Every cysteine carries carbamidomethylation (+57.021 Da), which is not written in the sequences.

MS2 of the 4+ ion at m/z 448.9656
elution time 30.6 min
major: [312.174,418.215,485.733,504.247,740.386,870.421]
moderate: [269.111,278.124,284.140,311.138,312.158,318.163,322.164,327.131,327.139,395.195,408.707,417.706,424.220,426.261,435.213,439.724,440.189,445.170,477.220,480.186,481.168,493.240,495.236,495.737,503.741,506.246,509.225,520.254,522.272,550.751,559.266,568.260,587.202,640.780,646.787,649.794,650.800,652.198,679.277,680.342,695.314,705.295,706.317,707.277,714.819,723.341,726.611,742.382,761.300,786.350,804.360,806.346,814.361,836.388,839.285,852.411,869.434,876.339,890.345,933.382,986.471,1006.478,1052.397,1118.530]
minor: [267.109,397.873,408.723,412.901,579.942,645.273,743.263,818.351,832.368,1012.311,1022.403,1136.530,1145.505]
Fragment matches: y2 312.174; y7(2+) 435.213; y8-NH3(2+) 495.236; y8-NH3(2+) 13C 495.737; y8(2+) 503.741; y4-NH3 522.272; y9-H2O(2+) 559.266; y9(2+) 568.260; y10-H2O(2+) 640.780; y10(2+) 649.794; y11-NH3(2+) 714.819; y11(2+) 723.341; y6 740.386; y7-NH3 852.411; y7 869.434; y8 1006.478
First choice: IAYFYEHENSNIHR [confident, 99%]
Elemental formula: C81H113N23O24
Monoisotopic mass: 1791.8329 Da
Bond coverage: 7 of 13
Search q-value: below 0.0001
Observed mass: 1791.833 Da
Stretches of unproven order: I1-Y3, N9-I12, H13-R14

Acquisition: Sample: Flavobacterium johnsoniae. Experimental condition: medium: CYE medium. Peptides were produced with trypsin as the protease. The mass spectrometer was timsTOF Pro.